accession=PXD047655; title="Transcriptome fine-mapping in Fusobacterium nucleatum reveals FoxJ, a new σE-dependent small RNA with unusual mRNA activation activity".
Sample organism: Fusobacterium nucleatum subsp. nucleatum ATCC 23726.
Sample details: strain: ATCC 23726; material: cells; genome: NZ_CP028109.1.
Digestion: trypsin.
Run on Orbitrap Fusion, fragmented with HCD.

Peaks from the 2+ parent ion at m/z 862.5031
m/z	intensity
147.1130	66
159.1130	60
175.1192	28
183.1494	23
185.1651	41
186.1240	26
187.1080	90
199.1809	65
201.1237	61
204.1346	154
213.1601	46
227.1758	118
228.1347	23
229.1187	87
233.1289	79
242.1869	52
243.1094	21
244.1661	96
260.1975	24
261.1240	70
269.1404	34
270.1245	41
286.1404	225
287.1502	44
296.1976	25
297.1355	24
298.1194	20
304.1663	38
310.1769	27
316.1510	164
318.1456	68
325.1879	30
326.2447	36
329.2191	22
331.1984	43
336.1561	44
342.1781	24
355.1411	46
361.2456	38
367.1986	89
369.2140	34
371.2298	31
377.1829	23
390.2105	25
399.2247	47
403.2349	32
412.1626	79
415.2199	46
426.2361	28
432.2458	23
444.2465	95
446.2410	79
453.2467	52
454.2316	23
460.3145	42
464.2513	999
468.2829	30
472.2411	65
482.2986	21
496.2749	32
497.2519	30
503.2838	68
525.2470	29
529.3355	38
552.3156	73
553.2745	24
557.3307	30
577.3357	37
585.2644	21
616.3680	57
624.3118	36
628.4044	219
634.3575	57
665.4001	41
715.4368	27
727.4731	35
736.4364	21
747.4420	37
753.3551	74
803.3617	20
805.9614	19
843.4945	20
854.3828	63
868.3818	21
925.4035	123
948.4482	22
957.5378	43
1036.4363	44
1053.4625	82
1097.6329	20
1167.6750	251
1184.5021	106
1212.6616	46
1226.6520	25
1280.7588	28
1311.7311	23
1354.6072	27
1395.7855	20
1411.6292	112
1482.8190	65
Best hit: IKSDLPINQVIATSPK (high, 99%)
Modified residues: none; Monoisotopic mass: 1722.9880 Da; Error: +2.1 ppm; Matched intensity: 18%; Backbone bonds with an ion: 14 of 15; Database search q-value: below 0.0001; Source protein: PASTA domain protein (HMPREF0397_0327, D5RAU2); Residues: 165-180; Protein's organism: Fusobacterium nucleatum; Observed mass: 1722.992 Da; Order not shown by the fragments: P6-I7
Identified fragments:
y1 147.1130
b2 242.1869
y2 244.1661
b3 329.2191
y3 331.1984
y4-NH3 415.2199
b4-H2O 426.2361
y4 432.2458
b4 444.2465
y5 503.2838
a5 529.3355
b5 557.3307
y6 616.3680
y7 715.4368
y15++ 805.9614
y8 843.4945
y9 957.5378
y11 1167.6750
y12 1280.7588
y13 1395.7855
y14 1482.8190